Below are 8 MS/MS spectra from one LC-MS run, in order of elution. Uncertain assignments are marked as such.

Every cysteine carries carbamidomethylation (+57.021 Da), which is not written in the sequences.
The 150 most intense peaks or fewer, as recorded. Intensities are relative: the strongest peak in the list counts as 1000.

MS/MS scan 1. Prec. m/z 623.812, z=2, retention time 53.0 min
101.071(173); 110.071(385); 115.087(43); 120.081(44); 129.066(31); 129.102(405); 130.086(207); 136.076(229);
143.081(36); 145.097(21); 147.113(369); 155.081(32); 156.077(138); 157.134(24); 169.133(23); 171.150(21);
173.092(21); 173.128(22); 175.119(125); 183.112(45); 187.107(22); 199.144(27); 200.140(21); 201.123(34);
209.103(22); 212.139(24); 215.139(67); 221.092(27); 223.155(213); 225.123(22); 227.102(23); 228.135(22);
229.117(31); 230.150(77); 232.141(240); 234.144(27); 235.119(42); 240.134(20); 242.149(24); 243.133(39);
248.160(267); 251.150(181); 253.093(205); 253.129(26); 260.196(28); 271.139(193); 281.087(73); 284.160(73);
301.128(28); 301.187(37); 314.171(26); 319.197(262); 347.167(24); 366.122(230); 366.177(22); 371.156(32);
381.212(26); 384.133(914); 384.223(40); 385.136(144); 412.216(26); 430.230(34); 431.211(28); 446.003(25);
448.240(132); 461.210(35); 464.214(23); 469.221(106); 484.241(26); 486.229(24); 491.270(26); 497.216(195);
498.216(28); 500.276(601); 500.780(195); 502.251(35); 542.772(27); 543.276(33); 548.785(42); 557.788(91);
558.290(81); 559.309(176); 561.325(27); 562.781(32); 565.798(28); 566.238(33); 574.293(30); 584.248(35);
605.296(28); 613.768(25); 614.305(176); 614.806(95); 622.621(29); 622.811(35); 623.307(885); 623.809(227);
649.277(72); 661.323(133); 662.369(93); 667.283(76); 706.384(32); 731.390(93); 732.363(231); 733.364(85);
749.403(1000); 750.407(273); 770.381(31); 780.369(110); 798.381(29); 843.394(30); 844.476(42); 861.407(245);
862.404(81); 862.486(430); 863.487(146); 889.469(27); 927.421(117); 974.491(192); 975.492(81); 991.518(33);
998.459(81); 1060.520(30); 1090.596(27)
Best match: VNGIETAVNDGR isolated at M+2 (70%)
Assignments:
175.119,y1
232.141,y2
347.167,y3
461.210,y4
732.363,y7
861.407,y8
431.211,y8++
974.491,y9
271.139,b3
384.223,b4
843.394,y8-H2O
253.129,b3-H2O
622.811,prec++
623.307,prec++ isotope
623.809,prec++ 2nd isotope
733.364,y7 isotope
862.404,y8 isotope
975.492,y9 isotope

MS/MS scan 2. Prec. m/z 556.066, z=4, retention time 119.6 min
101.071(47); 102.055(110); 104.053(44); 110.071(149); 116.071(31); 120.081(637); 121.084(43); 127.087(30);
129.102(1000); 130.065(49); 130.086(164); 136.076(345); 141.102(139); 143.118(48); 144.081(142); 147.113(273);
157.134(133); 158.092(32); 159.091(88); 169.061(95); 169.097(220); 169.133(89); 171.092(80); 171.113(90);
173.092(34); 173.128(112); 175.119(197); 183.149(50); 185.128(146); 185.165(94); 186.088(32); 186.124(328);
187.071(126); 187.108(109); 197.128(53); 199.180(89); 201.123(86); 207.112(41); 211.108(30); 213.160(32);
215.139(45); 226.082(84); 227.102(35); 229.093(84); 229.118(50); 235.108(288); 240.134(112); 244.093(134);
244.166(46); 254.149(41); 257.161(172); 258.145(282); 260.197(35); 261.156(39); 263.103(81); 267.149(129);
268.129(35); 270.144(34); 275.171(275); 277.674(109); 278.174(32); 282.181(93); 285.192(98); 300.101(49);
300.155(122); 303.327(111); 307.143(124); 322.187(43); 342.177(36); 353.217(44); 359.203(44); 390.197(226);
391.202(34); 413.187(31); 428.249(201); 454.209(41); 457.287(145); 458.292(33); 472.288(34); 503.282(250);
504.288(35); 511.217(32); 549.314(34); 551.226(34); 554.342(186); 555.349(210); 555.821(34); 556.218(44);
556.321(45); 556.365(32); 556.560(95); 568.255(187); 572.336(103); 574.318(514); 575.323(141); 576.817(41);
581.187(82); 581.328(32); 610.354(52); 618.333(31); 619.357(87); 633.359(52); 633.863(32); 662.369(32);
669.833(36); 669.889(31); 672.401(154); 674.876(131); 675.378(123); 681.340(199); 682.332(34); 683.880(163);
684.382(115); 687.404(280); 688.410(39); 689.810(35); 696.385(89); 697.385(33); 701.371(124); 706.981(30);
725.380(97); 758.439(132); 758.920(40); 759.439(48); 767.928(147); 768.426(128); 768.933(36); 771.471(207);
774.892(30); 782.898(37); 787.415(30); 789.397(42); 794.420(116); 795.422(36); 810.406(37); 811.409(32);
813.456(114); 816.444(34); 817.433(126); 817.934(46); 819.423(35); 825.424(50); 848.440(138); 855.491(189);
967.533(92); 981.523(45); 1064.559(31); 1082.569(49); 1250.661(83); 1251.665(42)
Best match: not identified

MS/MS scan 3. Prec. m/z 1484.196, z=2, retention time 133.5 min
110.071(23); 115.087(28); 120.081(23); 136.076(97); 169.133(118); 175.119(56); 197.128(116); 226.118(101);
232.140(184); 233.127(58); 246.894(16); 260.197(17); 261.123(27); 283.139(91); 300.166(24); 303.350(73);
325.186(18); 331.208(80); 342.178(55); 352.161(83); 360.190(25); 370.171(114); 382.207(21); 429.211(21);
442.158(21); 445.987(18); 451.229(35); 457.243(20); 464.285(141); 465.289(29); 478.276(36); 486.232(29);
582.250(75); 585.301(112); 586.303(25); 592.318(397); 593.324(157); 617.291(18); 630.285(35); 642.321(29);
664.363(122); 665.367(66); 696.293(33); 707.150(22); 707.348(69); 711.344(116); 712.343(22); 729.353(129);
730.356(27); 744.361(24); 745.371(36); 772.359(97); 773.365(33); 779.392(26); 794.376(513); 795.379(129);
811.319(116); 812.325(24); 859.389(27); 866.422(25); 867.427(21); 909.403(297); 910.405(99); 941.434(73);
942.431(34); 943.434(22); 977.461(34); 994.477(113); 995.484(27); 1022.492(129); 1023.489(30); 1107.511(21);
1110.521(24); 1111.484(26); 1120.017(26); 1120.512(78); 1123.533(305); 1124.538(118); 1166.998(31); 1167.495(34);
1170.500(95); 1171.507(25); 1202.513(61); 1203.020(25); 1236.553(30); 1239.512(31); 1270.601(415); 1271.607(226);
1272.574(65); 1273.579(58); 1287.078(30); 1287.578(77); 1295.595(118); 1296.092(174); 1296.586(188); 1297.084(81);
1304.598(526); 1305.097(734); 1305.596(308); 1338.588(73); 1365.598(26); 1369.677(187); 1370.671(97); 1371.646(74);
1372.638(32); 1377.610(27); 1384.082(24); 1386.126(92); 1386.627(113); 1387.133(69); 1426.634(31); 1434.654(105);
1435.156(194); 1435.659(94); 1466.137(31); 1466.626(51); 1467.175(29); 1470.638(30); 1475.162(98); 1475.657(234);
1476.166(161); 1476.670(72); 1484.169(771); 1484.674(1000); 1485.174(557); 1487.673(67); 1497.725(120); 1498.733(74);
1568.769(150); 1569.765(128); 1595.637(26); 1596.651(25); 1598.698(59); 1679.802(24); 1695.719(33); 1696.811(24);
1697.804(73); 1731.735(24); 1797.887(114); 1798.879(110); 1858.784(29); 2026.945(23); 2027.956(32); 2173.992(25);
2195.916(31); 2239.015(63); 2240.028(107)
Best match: none found

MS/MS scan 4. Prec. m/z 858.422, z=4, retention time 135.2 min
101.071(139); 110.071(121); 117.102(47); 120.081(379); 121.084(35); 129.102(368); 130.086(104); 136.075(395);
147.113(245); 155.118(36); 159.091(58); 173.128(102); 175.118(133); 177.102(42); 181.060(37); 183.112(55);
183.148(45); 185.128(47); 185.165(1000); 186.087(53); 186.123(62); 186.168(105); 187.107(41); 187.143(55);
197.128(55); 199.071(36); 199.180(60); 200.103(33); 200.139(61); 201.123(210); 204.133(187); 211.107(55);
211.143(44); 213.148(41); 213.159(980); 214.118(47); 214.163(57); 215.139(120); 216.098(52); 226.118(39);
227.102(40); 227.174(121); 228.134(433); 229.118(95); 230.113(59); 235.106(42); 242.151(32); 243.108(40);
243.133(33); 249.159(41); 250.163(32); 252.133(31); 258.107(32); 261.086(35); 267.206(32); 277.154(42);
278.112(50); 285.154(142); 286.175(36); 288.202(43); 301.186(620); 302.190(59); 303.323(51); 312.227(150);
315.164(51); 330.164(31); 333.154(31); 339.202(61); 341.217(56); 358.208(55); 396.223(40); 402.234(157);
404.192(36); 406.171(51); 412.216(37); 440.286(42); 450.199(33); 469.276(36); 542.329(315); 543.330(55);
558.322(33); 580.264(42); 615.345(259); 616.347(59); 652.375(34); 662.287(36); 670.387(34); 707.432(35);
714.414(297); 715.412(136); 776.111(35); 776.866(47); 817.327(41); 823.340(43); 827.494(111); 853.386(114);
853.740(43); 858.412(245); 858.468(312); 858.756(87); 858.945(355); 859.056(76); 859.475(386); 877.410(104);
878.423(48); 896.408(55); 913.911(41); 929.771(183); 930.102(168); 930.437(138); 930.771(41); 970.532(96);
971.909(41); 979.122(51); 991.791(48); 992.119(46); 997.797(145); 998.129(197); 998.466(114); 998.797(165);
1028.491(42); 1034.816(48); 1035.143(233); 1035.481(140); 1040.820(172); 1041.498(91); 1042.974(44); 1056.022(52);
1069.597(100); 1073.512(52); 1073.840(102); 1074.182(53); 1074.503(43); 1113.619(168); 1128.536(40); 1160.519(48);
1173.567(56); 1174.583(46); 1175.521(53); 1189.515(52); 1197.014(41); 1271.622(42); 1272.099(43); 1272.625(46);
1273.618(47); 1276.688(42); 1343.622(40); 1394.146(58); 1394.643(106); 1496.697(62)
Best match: VIVQGFTGSEGTFHAEQCLAYGTQIVGGVTPGK and a sodium ion in place of a proton (+21.982 Da), position not fixed by the fragments (40%)
Assignments:
147.113,y1
204.133,y2
301.186,y3
402.234,y4
558.322,y6
615.345,y7
714.414,y8
827.494,y9
1113.619,y12
1276.688,y13
1343.622,y26++
1394.146,y27++
929.771,y27+++
997.797,y29+++
1073.512,y31+++
213.159,b2
312.227,b3
440.286,b4
129.102,y1-H2O
130.086,y1-NH3
186.123,y2-H2O
187.107,y2-NH3
242.151,y5-H2O++
469.276,y10-H2O++
185.165,a2
173.128,VT-CO internal
183.112,VT-H2O internal
185.128,LA internal
186.087,QG internal
200.139,VQ-CO internal
201.123,VT internal
214.118,VGG internal
228.134,VQ internal
230.113,TQ internal
235.106,AY internal
258.107,EQ internal
285.154,VQG internal
315.164,GGVT internal
333.154,QGF internal
341.217,IVQ internal
450.199,YGTQ internal
101.071,Imm-Q
110.071,Imm-H
120.081,Imm-F
136.075,Imm-Y
121.084,Imm-F isotope
186.168,a2 isotope
214.163,b2 isotope
302.190,y3 isotope
616.347,y7 isotope
715.412,y8 isotope
930.102,y27+++ isotope
930.437,y27+++ 2nd isotope
930.771,y27+++ 3rd isotope
998.129,y29+++ isotope
998.466,y29+++ 2nd isotope
998.797,y29+++ 3rd isotope
1073.840,y31+++ isotope
1074.182,y31+++ 2nd isotope
1394.643,y27++ isotope

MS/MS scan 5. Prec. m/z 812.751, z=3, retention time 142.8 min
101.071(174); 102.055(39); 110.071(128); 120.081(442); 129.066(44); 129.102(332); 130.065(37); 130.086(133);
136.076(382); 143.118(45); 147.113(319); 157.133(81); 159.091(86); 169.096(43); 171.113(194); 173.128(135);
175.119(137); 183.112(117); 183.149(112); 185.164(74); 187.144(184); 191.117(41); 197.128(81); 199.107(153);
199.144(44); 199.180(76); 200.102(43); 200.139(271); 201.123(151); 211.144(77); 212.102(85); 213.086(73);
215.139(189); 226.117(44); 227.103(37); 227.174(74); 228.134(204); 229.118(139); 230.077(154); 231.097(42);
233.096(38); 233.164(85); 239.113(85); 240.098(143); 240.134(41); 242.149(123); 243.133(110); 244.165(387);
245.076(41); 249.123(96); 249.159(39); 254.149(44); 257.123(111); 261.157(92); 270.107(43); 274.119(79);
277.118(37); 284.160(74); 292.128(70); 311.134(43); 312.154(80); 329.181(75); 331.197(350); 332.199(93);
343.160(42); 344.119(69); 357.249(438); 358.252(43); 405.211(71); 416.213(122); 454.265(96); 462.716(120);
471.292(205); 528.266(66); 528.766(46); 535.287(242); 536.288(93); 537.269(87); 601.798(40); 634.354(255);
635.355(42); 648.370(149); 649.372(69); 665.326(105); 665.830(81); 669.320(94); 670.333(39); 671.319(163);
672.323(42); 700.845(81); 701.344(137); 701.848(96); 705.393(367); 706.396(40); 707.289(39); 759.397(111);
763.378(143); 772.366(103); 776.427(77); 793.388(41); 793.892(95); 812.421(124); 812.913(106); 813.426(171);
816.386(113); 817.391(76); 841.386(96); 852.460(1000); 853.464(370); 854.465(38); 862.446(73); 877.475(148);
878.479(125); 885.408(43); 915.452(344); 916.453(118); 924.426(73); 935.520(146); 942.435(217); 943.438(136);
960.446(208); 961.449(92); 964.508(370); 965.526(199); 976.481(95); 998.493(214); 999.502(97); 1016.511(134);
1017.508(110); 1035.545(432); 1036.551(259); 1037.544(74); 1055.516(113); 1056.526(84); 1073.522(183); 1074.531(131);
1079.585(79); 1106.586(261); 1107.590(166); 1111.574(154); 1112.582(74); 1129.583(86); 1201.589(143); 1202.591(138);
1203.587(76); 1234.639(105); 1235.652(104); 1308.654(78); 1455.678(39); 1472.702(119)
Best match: TPPPFMTSTLQQAASTQLGFSPK isolated at M+1 (99%)
Assignments:
147.113,y1
244.165,y2
331.197,y3
535.287,y5
648.370,y6
776.427,y7
877.475,y8
964.508,y9
1035.545,y10
1106.586,y11
1234.639,y12
199.107,b2
671.319,b6
772.366,b7
960.446,b9
1073.522,b10
1201.589,b11
129.102,y1-H2O
130.086,y1-NH3
759.397,y7-NH3
841.386,b8-H2O
942.435,b9-H2O
1055.516,b10-H2O
171.113,a2
274.119,GFS-H2O internal
292.128,GFS internal
405.211,LGFS internal
101.071,Imm-Q
120.081,Imm-F
332.199,y3 isotope
536.288,y5 isotope
649.372,y6 isotope
672.323,b6 isotope
878.479,y8 isotope
943.438,b9-H2O isotope
961.449,b9 isotope
1036.551,y10 isotope
1056.526,b10-H2O isotope
1074.531,b10 isotope
1107.590,y11 isotope
1202.591,b11 isotope
1203.587,b11 2nd isotope
1235.652,y12 isotope

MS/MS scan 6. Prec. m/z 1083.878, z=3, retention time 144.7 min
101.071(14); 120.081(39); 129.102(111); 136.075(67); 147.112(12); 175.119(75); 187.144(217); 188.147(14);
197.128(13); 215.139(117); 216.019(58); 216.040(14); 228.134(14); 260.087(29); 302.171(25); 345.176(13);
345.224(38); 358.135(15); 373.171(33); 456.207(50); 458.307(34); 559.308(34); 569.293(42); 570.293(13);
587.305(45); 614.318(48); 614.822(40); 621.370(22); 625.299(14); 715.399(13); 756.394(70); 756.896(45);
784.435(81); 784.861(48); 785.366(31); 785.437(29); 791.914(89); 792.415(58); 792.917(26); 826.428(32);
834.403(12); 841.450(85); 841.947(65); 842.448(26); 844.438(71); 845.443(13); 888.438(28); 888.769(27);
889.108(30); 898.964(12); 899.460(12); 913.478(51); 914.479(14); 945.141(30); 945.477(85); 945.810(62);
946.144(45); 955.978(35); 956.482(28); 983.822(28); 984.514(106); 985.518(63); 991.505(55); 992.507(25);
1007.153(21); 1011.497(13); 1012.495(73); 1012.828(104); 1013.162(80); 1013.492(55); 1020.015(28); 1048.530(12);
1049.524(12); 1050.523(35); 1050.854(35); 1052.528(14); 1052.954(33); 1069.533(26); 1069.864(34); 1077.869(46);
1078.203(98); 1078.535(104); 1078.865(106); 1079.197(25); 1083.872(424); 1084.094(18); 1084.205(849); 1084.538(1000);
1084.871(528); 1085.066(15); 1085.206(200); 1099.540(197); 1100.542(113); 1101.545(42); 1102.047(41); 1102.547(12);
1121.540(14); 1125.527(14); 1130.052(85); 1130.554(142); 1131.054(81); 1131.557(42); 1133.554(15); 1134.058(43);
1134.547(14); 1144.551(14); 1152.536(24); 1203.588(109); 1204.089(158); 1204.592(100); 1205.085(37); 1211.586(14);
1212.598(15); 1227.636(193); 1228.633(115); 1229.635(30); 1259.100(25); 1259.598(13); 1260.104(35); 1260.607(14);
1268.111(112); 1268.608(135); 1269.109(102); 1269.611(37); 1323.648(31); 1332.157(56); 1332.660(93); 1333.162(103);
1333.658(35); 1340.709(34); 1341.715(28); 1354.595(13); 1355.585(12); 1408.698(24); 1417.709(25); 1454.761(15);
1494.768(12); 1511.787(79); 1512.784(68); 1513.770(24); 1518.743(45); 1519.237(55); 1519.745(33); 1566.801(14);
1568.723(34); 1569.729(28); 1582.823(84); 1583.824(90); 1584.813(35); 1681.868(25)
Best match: TLSDGLKEFGYQNDVAGNIKDGE(+14.02)YYLGIR (75%)
Assignments:
175.119,y1
345.224,y3
458.307,y4
621.370,y5
784.435,y6
984.514,y8
1099.540,y9
1227.636,y10
614.318,y10++
1340.709,y11
1454.761,y12
1511.787,y13
756.394,y13++
1582.823,y14
791.914,y14++
841.450,y15++
898.964,y16++
955.978,y17++
1020.015,y18++
1130.052,y20++
1203.588,y21++
1268.111,y22++
1332.157,y23++
1012.495,y27+++
215.139,b2
302.171,b3
587.305,b6
715.399,b7
844.438,b8
991.505,b9
1048.530,b10
1211.586,b11
1568.723,b14
784.861,b14++
834.403,b15++
1133.554,b21++
1494.768,y13-NH3
1011.497,y18-NH3++
1121.540,y20-NH3++
1259.100,y22-H2O++
1323.648,y23-NH3++
1408.698,y25-NH3++
197.128,b2-H2O
456.207,b5-H2O
569.293,b6-H2O
826.428,b8-H2O
187.144,a2
559.308,a6
1077.869,prec-H2O+++
1083.872,prec+++
228.134,NI internal
260.087,SDG internal
358.135,QND internal
373.171,LSDG internal
101.071,Imm-Q
120.081,Imm-F
136.075,Imm-Y
188.147,a2 isotope
570.293,b6-H2O isotope
614.822,y10++ isotope
756.896,y13++ isotope
785.366,b14++ isotope
785.437,y6 isotope
792.415,y14++ isotope
792.917,y14++ 2nd isotope
841.947,y15++ isotope
842.448,y15++ 2nd isotope
845.443,b8 isotope
899.460,y16++ isotope
956.482,y17++ isotope
985.518,y8 isotope
992.507,b9 isotope
1012.828,y27+++ isotope
1013.162,y27+++ 2nd isotope
1013.492,y27+++ 3rd isotope
1049.524,b10 isotope
1078.203,prec-H2O+++ isotope
1078.535,prec-H2O+++ 2nd isotope
1078.865,prec-H2O+++ 3rd isotope
1084.205,prec+++ isotope
1084.538,prec+++ 2nd isotope
1084.871,prec+++ 3rd isotope
1100.542,y9 isotope
1101.545,y9 2nd isotope
1102.547,y9 3rd isotope
1130.554,y20++ isotope
1131.054,y20++ 2nd isotope
1131.557,y20++ 3rd isotope
1204.089,y21++ isotope
1204.592,y21++ 2nd isotope
1205.085,y21++ 3rd isotope
1212.598,b11 isotope
1228.633,y10 isotope
1229.635,y10 2nd isotope
1259.598,y22-H2O++ isotope
1260.104,y22-H2O++ 2nd isotope
1260.607,y22-H2O++ 3rd isotope
1268.608,y22++ isotope
1269.109,y22++ 2nd isotope
1269.611,y22++ 3rd isotope
1332.660,y23++ isotope
1333.162,y23++ 2nd isotope
1333.658,y23++ 3rd isotope
1341.715,y11 isotope
1512.784,y13 isotope
1569.729,b14 isotope
1583.824,y14 isotope

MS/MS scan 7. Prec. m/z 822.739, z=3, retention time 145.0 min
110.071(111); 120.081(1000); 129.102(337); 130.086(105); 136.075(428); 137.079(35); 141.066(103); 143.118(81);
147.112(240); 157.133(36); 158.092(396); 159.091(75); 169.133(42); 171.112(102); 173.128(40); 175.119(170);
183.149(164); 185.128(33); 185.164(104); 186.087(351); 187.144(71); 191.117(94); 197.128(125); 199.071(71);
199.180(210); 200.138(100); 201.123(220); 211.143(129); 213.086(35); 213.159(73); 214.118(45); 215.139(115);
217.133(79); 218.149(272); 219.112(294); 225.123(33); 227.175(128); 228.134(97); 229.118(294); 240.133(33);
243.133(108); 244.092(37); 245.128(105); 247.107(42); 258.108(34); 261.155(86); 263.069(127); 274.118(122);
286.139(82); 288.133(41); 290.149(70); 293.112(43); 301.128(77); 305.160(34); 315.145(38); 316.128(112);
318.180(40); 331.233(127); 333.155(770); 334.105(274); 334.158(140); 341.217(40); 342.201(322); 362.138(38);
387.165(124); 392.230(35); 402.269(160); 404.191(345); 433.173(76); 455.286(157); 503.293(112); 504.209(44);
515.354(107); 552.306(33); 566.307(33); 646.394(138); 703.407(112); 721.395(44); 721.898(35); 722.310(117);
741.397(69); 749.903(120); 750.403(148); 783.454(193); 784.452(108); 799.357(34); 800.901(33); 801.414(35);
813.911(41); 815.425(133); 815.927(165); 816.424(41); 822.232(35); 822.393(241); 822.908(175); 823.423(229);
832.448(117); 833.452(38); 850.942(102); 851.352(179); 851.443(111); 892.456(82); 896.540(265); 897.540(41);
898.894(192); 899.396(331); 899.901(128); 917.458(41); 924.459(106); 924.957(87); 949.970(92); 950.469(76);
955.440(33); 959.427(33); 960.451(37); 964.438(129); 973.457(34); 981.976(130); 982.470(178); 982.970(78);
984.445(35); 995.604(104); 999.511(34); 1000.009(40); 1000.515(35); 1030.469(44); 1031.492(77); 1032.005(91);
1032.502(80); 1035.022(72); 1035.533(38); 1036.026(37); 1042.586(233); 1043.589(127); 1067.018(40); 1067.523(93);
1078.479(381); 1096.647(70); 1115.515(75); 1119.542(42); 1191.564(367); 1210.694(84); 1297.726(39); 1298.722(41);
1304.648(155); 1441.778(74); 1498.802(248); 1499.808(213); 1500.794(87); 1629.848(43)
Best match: NAFAVDM(+15.99)AMGGSSNTVLHMLAIAK isolated at M+1 (99%)
Assignments:
147.112,y1
218.149,y2
331.233,y3
402.269,y4
515.354,y5
646.394,y6
783.454,y7
392.230,y7++
896.540,y8
995.604,y9
1096.647,y10
1210.694,y11
1297.726,y12
1441.778,y14
721.395,y14++
1498.802,y15
749.903,y15++
1629.848,y16
815.425,y16++
850.942,y17++
924.459,y18++
981.976,y19++
1067.018,y21++
186.087,b2
333.155,b3
404.191,b4
129.102,y1-H2O
130.086,y1-NH3
200.138,y2-H2O
201.123,y2-NH3
741.397,y15-NH3++
892.456,y18-CH4SO++
949.970,y19-CH4SO++
973.457,y19-NH3++
1035.022,y21-CH4SO++
315.145,b3-H2O
316.128,b3-NH3
387.165,b4-NH3
1115.515,b22-H2O++
158.092,a2
305.160,a3
143.118,AV-CO internal
157.133,LA-CO internal
171.112,AV internal
185.128,LA internal
185.164,VL-CO internal
191.117,AF-CO internal
213.159,VL internal
219.112,AF internal
263.069,DM(+15.99) internal
286.139,AVD internal
290.149,AFA internal
318.180,FAV internal
334.105,DM(+15.99)A internal
362.138,VDM(+15.99) internal
433.173,AVDM(+15.99) internal
110.071,Imm-H
120.081,Imm-F
334.158,b3 isotope
721.898,y14++ isotope
750.403,y15++ isotope
784.452,y7 isotope
815.927,y16++ isotope
816.424,y16++ 2nd isotope
851.443,y17++ isotope
897.540,y8 isotope
924.957,y18++ isotope
950.469,y19-CH4SO++ isotope
982.470,y19++ isotope
982.970,y19++ 2nd isotope
1035.533,y21-CH4SO++ isotope
1036.026,y21-CH4SO++ 2nd isotope
1067.523,y21++ isotope
1298.722,y12 isotope
1499.808,y15 isotope

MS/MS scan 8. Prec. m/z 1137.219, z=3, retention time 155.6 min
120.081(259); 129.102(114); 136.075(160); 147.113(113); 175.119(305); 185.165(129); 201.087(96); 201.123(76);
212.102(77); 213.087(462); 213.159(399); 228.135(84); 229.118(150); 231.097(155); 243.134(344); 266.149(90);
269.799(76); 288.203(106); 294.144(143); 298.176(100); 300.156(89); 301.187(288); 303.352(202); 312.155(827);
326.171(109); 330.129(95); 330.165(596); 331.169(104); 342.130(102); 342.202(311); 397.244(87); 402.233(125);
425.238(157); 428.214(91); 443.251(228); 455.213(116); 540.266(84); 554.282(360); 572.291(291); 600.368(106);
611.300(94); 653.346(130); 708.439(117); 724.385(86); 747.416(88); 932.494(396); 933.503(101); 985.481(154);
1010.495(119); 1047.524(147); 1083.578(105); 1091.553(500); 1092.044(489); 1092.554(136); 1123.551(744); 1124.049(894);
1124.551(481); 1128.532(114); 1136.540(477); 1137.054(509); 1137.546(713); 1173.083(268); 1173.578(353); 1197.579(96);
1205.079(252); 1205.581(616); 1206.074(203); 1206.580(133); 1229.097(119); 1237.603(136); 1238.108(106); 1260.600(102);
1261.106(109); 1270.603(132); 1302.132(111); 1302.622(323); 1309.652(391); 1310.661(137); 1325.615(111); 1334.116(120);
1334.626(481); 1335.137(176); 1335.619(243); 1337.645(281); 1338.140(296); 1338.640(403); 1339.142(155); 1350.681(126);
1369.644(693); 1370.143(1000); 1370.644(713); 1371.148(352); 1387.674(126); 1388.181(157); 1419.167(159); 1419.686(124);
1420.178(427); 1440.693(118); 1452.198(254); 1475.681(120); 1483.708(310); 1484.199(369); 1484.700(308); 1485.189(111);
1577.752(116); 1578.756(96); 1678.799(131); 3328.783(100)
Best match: ETVIEVAEEYPEVELTHMYVDNAAM(+15.99)QLIR isolated at M+1 (99%)
Assignments:
175.119,y1
288.203,y2
747.416,y6
932.494,y8
1047.524,y9
1309.652,y11
1440.693,y12
1577.752,y13
1678.799,y14
1010.495,y17++
1123.551,y19++
1205.079,y20++
1334.116,y22++
1369.644,y23++
1419.167,y24++
1483.708,y25++
231.097,b2
330.165,b3
443.251,b4
572.291,b5
1260.600,b11
1091.553,y19-CH4SO++
1173.083,y20-CH4SO++
1325.615,y22-NH3++
1337.645,y23-CH4SO++
213.087,b2-H2O
312.155,b3-H2O
425.238,b4-H2O
554.282,b5-H2O
653.346,b6-H2O
724.385,b7-H2O
185.165,VI-CO internal
201.087,AE internal
201.123,TV internal
213.159,VI internal
229.118,EV internal
243.134,IE internal
300.156,EVA internal
326.171,PEV internal
330.129,AEE internal
342.202,VIE internal
455.213,PEVE internal
136.075,Imm-Y
331.169,b3 isotope
933.503,y8 isotope
1124.049,y19++ isotope
1124.551,y19++ 2nd isotope
1173.578,y20-CH4SO++ isotope
1205.581,y20++ isotope
1206.074,y20++ 2nd isotope
1206.580,y20++ 3rd isotope
1310.661,y11 isotope
1334.626,y22++ isotope
1335.137,y22++ 2nd isotope
1338.140,y23-CH4SO++ isotope
1338.640,y23-CH4SO++ 2nd isotope
1339.142,y23-CH4SO++ 3rd isotope
1370.143,y23++ isotope
1370.644,y23++ 2nd isotope
1371.148,y23++ 3rd isotope
1484.199,y25++ isotope
1484.700,y25++ 2nd isotope
1485.189,y25++ 3rd isotope
1578.756,y13 isotope

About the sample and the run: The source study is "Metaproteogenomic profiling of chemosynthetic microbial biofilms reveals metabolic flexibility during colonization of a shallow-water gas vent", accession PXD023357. Recorded for this sample: organism: microbial mat metagenome (Epsilon- and Gammaproteobacteria); material: filamentous microbial biofilm; setting: shallow-water marine gas vent, about 3 m depth; extract: total protein, Laemmli buffer and urea, in-gel trypsin digest; method: label-free nanoLC-MS/MS, C18, Q Exactive HF, data-dependent acquisition. Peptides were generated by digestion with trypsin.